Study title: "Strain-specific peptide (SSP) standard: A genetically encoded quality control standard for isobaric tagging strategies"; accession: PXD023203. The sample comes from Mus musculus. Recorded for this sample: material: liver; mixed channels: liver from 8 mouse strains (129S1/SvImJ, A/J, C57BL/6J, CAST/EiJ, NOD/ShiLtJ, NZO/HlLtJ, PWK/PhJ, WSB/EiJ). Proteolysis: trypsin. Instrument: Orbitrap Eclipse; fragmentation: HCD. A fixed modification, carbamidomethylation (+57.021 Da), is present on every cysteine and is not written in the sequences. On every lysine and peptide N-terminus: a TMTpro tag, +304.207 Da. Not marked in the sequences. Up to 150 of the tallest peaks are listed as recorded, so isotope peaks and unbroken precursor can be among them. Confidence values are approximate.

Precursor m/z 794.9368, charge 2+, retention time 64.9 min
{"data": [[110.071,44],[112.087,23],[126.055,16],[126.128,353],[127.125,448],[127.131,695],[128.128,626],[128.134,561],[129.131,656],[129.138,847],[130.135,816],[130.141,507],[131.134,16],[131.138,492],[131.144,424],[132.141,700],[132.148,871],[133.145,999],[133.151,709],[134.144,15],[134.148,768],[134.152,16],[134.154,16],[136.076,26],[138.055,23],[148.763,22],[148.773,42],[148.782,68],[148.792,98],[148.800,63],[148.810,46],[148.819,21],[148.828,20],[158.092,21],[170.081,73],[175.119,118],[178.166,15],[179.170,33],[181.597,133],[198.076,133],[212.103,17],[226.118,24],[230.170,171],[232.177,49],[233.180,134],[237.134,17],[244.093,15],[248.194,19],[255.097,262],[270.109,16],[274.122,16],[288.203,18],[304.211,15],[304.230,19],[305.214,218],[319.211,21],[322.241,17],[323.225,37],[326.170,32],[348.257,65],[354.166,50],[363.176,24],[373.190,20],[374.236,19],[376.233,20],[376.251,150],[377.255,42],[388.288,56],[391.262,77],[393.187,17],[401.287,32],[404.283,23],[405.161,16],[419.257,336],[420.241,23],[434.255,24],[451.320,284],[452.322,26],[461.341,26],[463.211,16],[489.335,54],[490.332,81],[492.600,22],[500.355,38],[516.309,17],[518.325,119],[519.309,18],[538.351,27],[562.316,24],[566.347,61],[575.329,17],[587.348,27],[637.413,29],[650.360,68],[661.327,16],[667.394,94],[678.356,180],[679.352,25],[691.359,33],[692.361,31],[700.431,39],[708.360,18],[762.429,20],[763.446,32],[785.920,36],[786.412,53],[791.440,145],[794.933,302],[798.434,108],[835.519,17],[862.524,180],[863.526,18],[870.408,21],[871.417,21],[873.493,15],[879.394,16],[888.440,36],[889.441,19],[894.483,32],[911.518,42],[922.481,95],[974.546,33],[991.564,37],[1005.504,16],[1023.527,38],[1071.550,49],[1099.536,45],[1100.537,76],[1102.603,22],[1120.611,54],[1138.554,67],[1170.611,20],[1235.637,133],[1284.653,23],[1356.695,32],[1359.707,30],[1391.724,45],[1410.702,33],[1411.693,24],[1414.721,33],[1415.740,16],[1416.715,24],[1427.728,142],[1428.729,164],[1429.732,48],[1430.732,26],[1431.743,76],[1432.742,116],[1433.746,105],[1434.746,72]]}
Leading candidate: NVCLMTDK
ID confidence: 99%
Mods: only the fixed ones
Theoretical neutral mass: 1587.8610 Da
Mass error: -1.2 ppm
Share of listed intensity explained: 73%
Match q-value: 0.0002
Protein's organism: Mus musculus
Measured neutral mass: 1587.859 Da
Peaks accounted for:
  451.32 y1
  566.35 y2
  667.39 y3
  798.43 y4
  911.52 y5
  1071.55 y6
  1170.61 y7
  419.26 b1
  518.33 b2
  678.36 b3
  791.44 b4
  922.48 b5
  1023.53 b6
  1138.55 b7
  661.33 b3-NH3
  391.26 a1
  490.33 a2
  650.36 a3
  763.45 a4
  894.48 a5
  794.93 parent^2+
  373.19 internal VCL
  405.16 internal CLM
  305.21 intact tag
  126.13 reporter
  127.13 reporter
  127.13 reporter
  128.13 reporter
  128.13 reporter
  129.13 reporter
  129.14 reporter
  130.14 reporter
  130.14 reporter
  131.13 reporter
  131.14 reporter
  131.14 reporter
  132.14 reporter
  132.15 reporter
  133.15 reporter
  133.15 reporter
  134.14 reporter
  134.15 reporter
  134.15 reporter
  134.15 reporter
  452.32 y1 isotope